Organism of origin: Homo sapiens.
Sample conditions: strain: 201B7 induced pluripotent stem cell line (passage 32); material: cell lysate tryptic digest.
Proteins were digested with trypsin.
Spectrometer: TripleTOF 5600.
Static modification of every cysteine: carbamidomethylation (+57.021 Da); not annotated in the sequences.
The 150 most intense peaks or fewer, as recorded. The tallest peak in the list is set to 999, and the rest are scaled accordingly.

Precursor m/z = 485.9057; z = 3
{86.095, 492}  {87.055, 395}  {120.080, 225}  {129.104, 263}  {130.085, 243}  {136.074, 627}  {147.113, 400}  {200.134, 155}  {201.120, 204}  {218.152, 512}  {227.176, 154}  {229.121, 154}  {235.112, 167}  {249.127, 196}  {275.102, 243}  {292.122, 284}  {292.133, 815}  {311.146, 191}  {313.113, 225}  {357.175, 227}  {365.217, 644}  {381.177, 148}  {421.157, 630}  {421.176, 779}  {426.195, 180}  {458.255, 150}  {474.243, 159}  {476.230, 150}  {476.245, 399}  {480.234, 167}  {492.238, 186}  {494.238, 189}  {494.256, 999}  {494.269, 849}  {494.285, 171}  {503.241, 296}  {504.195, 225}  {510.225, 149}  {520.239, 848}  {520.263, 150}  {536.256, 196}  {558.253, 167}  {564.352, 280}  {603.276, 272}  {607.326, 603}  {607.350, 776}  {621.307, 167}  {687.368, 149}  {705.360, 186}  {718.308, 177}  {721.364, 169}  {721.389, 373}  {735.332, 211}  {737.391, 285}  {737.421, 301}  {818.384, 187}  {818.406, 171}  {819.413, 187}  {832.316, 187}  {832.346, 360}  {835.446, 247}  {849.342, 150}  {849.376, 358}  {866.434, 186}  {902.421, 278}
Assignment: YQEVTNNLEFAK (confidence 99%)
Formula: C65H98N16O22
Error: -6.1 ppm
Share of listed intensity explained: 57%
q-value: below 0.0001
Protein's organism: Homo sapiens
Order not fixed by the main ion series: Y1-Q2
Labelled peaks: 86.095 (L/I immonium) | 87.055 (N immonium) | 120.080 (F immonium) | 129.104 (y1-H2O) | 130.085 (y1-NH3) | 136.074 (Y immonium) | 147.113 (y1) | 201.120 (y2-NH3) | 218.152 (y2) | 229.121 (internal EV) | 275.102 (b2-NH3) | 292.133 (b2) | 357.175 (internal QEV) | 365.217 (y3) | 421.176 (b3) | 476.245 (y4-H2O) | 480.234 (precursor-NH3^3) | 494.256 (y4) | 520.239 (b4) | 603.276 (b5-H2O) | 607.350 (y5) | 718.308 (b6-NH3) | 721.389 (y6) | 735.332 (b6) | 818.406 (y7-NH3) | 832.346 (b7-NH3) | 835.446 (y7) | 849.376 (b7)